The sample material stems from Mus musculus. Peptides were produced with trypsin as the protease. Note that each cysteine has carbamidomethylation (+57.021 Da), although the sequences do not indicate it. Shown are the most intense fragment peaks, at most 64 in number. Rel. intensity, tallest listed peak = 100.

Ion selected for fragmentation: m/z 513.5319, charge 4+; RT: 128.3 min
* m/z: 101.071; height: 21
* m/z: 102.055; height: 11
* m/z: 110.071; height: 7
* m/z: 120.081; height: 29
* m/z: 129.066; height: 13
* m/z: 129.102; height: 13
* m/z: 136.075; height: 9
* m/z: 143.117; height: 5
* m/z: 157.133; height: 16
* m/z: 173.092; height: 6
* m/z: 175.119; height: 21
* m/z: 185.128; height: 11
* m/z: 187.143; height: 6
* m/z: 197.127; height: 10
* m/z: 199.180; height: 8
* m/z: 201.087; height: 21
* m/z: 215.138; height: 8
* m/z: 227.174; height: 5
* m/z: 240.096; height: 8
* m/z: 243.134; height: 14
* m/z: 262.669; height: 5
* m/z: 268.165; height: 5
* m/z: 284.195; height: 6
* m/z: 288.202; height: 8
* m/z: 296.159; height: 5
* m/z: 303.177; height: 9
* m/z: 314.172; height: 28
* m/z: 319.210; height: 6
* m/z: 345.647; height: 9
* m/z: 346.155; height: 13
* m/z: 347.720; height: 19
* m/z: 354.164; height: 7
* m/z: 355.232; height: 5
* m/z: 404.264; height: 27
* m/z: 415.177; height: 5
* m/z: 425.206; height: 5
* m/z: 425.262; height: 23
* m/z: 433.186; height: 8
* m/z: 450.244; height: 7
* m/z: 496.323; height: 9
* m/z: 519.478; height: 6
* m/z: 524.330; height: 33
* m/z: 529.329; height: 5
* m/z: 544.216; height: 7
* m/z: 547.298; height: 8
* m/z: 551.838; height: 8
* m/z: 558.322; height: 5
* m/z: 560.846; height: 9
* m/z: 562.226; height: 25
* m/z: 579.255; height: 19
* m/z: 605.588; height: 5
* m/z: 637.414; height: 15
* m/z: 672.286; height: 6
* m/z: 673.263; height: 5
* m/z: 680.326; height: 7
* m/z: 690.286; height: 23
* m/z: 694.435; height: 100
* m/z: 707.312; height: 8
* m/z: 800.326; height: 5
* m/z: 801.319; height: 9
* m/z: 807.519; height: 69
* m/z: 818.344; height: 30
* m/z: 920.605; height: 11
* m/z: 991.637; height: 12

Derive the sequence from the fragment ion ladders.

The precursor m/z of 513.5319 at charge 4+ translates to a neutral mass of 2050.098 Da.

y ions: C-terminus first, starting mass water plus a proton (19.018):
y1 175.119: +156.101 = R
y2 288.202: +113.083 = L/I
y3 425.262: +137.060 = H
y4 524.330: +99.068 = V
y5 637.414: +113.084 = L/I
y6 694.435: +57.021 = G
y7 807.519: +113.084 = L/I
y8 920.605: +113.086 = L/I
y9 991.637: +71.032 = A
Gap from the last y ion to MH+: 1059.47 = unidentified residues

Starting from a proton (1.007), the b series reads from the N-terminus:
b? 346.155: +345.148 = unidentified residues
b? 433.186: +87.031 = S
b? 562.226: +129.040 = E
b? 690.286: +128.060 = Q
b? 818.344: +128.058 = Q

Between the cleavages of b 818.344 and y 991.637, by the precursor mass: 242.13 = a gap consistent with E + L/I, or K + N

That gives <345.148>SEQQ<242.13>ALLGLVHLR; these steps do not settle the rest. L is written for L/I.

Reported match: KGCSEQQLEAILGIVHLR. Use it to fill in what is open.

KGC(+57.02) weighs 345.147, for the gap of 345.148.
LE weighs 242.127, for the gap of 242.13.
Its calculated mass is 2050.099 Da, and the precursor gives 2050.098.

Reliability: 99%
Interpreted peaks:
175.119: y1
288.202: y2
425.262: y3
524.330: y4
262.669: y4++
637.414: y5
319.210: y5++
694.435: y6
347.720: y6++
807.519: y7
404.264: y7++
920.605: y8
991.637: y9
496.323: y9++
560.846: y10++
346.155: b3
433.186: b4
562.226: b5
690.286: b6
345.647: b6++
818.344: b7
551.838: y10-H2O++
415.177: b4-H2O
544.216: b5-H2O
673.263: b6-NH3
800.326: b7-H2O
801.319: b7-NH3
157.133: internal-AI-CO
173.092: internal-EA-CO
185.128: internal-AI
199.180: internal-IL-CO
201.087: internal-EA
215.138: internal-LE-CO
227.174: internal-IL
243.134: internal-LE
284.195: internal-ILG
296.159: internal-LEA-H2O
314.172: internal-LEA
355.232: internal-AILG
101.071: immonium Q
102.055: immonium E
110.071: immonium H